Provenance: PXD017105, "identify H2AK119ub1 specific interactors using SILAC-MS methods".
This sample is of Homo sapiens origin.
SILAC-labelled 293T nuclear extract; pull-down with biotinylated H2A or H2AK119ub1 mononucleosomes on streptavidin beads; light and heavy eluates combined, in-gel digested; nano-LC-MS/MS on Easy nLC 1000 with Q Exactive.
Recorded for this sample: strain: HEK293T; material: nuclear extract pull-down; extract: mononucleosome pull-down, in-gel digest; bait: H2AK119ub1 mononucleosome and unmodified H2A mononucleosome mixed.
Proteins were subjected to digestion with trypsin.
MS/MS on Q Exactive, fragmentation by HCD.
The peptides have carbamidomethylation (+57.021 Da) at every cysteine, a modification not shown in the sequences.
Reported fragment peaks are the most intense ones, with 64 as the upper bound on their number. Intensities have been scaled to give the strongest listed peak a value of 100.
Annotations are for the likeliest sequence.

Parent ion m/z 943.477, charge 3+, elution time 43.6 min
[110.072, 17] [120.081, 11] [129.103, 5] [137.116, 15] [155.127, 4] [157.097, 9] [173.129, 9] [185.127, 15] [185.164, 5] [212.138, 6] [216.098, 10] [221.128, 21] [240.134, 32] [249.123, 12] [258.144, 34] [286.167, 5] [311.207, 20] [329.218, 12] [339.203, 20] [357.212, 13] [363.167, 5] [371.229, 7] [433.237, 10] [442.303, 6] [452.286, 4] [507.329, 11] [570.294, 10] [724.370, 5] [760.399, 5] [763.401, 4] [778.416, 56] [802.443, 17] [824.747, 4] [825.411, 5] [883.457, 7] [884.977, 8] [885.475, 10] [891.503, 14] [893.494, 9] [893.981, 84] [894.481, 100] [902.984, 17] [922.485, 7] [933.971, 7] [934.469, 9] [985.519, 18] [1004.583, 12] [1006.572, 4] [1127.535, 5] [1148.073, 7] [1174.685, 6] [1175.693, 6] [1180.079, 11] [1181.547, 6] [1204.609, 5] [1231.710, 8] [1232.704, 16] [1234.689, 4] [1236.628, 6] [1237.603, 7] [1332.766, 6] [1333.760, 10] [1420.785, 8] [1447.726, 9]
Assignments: 155.13 -> y(1) +K[+8.0142]; 286.17 -> y(2) +M; 433.24 -> y(3) +F; 570.29 -> y(4) +H; 883.46 -> y(7) +AIE; 1127.54 -> y(9) +ED; 1447.73 -> y(12) +PSK[+8.0142]; 724.37 -> y(12)²⁺; 1180.08 -> y(20)²⁺; 1236.63 -> y(21)²⁺ +I; 157.10 -> b(2) +VG; 258.14 -> b(3) +T; 357.21 -> b(4) +V; 1234.69 -> b(12); 137.12 -> y(1)-H2O; 1148.07 -> y(20)-CH4SO²⁺; 240.13 -> b(3)-H2O; 339.20 -> b(4)-H2O; 452.29 -> b(5)-H2O; 129.10 -> a(2); 329.22 -> a(4); 371.23 -> internal GTVI; 110.07 -> H immonium; 120.08 -> F immonium
Matches:
* VGTVIGSNK[+8.0142]LEQM[+15.9949]PSK[+8.0142]EDAIEHFMK[+8.0142] | high
Modifications: a heavy SILAC label on K9, oxidation on M13, a heavy SILAC label on K16 and a heavy SILAC label on K25 | Chemical formula: C103[13C]18H198N26[15N]6O40S2 | Calculated mass: 2827.4310 Da | Bond coverage: 12 of 24 | From protein: Poly [ADP-ribose] polymerase 1 (PARP1, P09874) | Organism: Homo sapiens | Observed mass: 2827.409 Da | Residues whose order the peaks leave open: V1-G2, G6-Q12, P14-K16, E17-D18, A19-E21